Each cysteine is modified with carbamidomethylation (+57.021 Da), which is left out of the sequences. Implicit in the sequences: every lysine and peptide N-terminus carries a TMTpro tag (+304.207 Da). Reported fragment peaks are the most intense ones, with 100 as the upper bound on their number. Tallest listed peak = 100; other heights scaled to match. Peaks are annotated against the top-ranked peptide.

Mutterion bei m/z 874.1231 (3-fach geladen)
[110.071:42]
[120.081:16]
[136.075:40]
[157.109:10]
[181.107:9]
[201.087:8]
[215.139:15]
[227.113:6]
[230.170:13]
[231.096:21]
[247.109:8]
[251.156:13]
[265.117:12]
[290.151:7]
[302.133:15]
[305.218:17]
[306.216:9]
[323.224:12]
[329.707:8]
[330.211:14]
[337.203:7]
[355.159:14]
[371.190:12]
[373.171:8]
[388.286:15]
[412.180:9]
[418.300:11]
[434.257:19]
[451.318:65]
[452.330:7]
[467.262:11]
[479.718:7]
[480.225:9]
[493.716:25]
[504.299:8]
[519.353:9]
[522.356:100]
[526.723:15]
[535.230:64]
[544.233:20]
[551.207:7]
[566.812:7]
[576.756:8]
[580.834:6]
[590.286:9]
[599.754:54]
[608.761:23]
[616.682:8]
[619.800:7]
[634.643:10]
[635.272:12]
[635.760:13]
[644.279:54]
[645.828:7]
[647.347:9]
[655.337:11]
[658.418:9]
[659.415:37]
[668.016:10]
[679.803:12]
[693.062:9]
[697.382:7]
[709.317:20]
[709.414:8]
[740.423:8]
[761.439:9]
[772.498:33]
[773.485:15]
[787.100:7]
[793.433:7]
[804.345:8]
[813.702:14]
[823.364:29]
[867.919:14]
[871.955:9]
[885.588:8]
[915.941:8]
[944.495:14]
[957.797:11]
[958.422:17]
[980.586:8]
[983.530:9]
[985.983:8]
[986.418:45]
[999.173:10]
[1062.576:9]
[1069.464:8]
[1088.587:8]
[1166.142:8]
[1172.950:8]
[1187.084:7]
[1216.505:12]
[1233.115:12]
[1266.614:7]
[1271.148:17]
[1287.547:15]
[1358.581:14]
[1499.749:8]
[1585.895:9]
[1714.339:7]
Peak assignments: y1 +K = 451.318; y2 +A = 522.356; y3 +H = 659.415; y3(2+) = 330.211; y4 +L = 772.498; y5 +L = 885.588; b1 +E = 434.257; b3 +CD = 709.317; b5 +NY = 986.418; b7 +TE = 1216.505; b8 +A = 1287.547; b9 +A = 1358.581; b6-H2O = 1069.464; a5 = 958.422; int. TEA = 302.133; int. TEAA = 373.171; H immonium = 110.071; Y immonium = 136.075
Top hit: ECDNYTEAAYTLLLHAK (very strong, 99%)
Molecular formula: C104[13C]14H184N24[15N]4O36S; Calculated mass: 2619.3500 Da; Share of listed intensity explained: 34%; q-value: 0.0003; Protein match: Dedicator of cytokinesis protein 1 (DOCK1, Q14185); Protein positions: 1229-1245

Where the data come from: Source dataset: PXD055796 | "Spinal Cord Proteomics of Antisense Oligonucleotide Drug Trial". Organism(s): Homo sapiens. Experimental condition: run type: fraction series; material: spinal cord tissue; extract: high-pH reversed-phase peptide fraction; fraction: 87. enzyme=trypsin. Mass spectrometer Orbitrap Astral, fragmentation HCD.